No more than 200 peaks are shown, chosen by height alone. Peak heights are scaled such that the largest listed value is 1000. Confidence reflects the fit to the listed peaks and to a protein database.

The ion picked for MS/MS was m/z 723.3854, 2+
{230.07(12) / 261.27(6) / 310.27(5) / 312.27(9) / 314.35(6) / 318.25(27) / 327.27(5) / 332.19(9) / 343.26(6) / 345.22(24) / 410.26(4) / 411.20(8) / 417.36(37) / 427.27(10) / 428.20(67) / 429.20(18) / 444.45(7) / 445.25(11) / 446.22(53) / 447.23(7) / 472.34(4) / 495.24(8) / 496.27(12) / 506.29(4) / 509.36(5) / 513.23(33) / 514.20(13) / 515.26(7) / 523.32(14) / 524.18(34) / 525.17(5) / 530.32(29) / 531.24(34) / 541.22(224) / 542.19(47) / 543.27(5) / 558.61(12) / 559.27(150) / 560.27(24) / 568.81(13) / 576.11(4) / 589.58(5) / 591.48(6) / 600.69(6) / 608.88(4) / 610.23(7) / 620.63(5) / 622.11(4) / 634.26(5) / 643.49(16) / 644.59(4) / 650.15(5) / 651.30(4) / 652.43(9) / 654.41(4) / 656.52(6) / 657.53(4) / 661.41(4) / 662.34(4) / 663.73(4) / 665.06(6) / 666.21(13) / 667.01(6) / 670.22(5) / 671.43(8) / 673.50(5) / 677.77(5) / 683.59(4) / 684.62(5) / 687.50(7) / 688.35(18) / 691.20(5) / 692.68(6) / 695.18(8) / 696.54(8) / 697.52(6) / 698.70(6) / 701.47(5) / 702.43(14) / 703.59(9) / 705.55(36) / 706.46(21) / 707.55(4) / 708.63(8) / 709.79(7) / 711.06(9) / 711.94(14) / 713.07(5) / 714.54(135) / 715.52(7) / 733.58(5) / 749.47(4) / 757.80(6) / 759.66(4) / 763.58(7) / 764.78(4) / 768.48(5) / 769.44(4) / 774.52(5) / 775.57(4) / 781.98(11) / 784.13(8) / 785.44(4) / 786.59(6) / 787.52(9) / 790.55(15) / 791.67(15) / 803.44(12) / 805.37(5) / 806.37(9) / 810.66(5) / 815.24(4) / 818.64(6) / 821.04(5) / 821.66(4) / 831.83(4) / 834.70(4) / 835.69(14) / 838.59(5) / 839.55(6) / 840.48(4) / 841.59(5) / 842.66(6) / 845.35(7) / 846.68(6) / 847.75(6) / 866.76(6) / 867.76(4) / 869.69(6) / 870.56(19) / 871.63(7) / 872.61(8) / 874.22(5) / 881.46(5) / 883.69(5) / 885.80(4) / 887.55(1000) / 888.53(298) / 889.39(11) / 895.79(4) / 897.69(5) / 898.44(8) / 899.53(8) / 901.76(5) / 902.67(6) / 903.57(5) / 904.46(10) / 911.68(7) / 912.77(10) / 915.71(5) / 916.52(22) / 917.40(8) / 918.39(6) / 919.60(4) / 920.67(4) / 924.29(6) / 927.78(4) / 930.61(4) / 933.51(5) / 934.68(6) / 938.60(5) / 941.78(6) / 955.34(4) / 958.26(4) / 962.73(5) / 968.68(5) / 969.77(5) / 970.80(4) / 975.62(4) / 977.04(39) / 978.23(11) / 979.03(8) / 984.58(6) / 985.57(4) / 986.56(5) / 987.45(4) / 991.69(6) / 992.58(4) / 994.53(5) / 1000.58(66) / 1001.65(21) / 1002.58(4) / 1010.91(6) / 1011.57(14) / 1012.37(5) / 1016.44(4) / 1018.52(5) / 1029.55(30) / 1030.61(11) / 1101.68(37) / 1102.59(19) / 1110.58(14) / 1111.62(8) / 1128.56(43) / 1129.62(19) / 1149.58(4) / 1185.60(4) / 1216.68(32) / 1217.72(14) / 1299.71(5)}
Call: NDDTIPFLLVGNK (confidence 99%)
Theoretical neutral mass: 1444.7562 Da | Mass error: +0.0 ppm | Matched intensity: 66% | Bonds covered: 7 of 12 | Precursor neutral mass: 1444.756 Da
Ions assigned: y3+ 318.25; y4+ 417.36; y5+ 530.32; y8+ 887.55; y9+ 1000.58; y10+ 1101.68; y11+ 1216.68; b3+ 345.22; b4+ 446.22; b5+ 559.27; b8+ 916.52; b9+ 1029.55; b10+ 1128.56; y5-NH3+ 513.23; b4-H2O+ 428.20; b5-H2O+ 541.22; a5+ 531.24; precursor-H2O++ 714.54; b4-H2O+ M+1 429.20; b4+ M+1 447.23; y5-NH3+ M+1 514.20; b5+ M+1 560.27; y8+ M+1 888.53; b8+ M+1 917.40; b9+ M+1 1030.61; y10+ M+1 1102.59; b10+ M+1 1129.62; y11+ M+1 1217.72

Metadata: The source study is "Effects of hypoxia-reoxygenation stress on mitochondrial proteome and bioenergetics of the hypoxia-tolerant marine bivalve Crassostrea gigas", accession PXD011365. Taxon: Magallana gigas. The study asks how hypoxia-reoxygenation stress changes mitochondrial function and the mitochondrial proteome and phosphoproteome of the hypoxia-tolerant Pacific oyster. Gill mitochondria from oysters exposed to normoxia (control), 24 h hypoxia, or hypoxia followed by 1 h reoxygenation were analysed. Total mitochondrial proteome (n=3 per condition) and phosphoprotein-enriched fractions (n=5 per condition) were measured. Digestion enzyme: trypsin. Fragment masses are of low resolution, good to about 0.5 m/z.